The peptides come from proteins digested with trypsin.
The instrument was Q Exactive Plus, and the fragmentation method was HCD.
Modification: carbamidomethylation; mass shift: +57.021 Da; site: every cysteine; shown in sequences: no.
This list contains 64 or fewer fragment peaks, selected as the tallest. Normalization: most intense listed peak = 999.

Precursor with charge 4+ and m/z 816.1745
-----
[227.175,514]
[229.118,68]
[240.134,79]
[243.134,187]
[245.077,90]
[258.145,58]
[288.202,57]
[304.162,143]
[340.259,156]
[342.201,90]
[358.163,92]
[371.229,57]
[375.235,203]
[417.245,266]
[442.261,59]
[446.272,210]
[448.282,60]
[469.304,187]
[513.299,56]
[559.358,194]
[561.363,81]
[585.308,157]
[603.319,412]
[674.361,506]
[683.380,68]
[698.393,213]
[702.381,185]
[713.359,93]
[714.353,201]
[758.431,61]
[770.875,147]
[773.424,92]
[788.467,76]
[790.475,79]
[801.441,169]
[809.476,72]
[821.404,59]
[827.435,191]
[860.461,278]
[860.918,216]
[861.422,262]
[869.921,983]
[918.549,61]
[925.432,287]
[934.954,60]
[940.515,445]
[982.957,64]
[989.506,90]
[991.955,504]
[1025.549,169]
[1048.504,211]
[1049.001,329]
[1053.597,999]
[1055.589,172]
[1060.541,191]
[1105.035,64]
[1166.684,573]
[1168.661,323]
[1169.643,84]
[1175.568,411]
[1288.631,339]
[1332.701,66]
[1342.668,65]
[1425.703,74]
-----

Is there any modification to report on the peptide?
Yes, it is modified: deamidation on N16.

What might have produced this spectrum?
LLLEKPDMLLLDEPTN(+0.98)HLDAESVAWLER
ID confidence: 0.98

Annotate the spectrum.
304.162	y2
417.245	y3
603.319	y4
674.361	y5
773.424	y6
860.461	y7
989.506	y8
1060.541	y9
1175.568	y10
1425.703	y12
713.359	y12 2+
770.875	y13 2+
821.404	y14 2+
869.921	y15 2+
991.955	y17 2+
1048.504	y18 2+
1105.035	y19 2+
227.175	b2
340.259	b3
469.304	b4
809.476	b7
940.515	b8
1053.597	b9
1166.684	b10
585.308	y4-H2O
860.918	y15-H2O 2+
925.432	y16-H2O 2+
982.957	y17-H2O 2+
229.118	internal LD
240.134	internal EK-H2O
243.134	internal LE
245.077	internal DE
258.145	internal EK
342.201	internal LLD
358.163	internal LDE
371.229	internal LEK
683.380	internal PDMLLL
861.422	y15-H2O 2+ iso1
1049.001	y18 2+ iso1

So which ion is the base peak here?
Assignment for m/z 1053.597: b9, i.e. the first 9 residues (LLLEKPDML), charge 1+.

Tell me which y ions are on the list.
y2, y3, y4, y5, y6, y7, y8, y9, y10, y12, y13, y14, y15, y17, y18 and y19.

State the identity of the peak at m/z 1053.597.
m/z 1053.597 = b9; the first 9 residues (LLLEKPDML), charge 1+.